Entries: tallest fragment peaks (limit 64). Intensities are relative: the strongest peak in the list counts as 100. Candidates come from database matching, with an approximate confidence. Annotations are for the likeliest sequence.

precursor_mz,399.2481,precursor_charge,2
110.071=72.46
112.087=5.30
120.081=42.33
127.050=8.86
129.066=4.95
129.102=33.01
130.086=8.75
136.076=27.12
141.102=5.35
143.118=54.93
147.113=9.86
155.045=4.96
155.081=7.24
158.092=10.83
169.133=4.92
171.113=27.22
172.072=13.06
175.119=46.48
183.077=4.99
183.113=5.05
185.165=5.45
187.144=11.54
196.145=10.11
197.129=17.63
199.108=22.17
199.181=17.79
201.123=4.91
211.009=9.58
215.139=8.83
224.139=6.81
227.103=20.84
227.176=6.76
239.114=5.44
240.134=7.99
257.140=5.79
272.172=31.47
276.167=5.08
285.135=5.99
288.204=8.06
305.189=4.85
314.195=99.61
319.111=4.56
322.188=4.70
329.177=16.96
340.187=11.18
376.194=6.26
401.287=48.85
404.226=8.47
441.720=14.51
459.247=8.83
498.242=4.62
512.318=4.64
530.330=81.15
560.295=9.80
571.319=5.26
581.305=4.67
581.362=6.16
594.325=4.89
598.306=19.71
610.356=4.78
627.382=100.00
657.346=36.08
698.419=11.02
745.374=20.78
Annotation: y(1) +R at 175.119, y(2) +I at 288.204, y(3) +L at 401.287, y(4) +E at 530.330, y(5) +P at 627.382, y(5) 2+ at 314.195, y(6) +A at 698.419, b(2) +VA at 171.113, y(1)-NH3 at 158.092, y(4)-H2O at 512.318, y(5)-NH3 at 610.356, y(5)-H2O 2+ at 305.189, a(2) at 143.118, PE-CO internal at 199.108, LI-CO internal at 199.181, PE internal at 227.103, LI internal at 227.176, PEL internal at 340.187, Imm-R-NH3 at 112.087
Sequences that fit:
#1 VAPELIR (confidence 0.99)
PTMs: none
Error: +1.2 ppm
Observed mass: 796.482 Da
Stretches of unproven order: none

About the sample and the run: Digestion enzyme: trypsin. The spectra come from Orbitrap Exploris 480, and fragmentation was by HCD.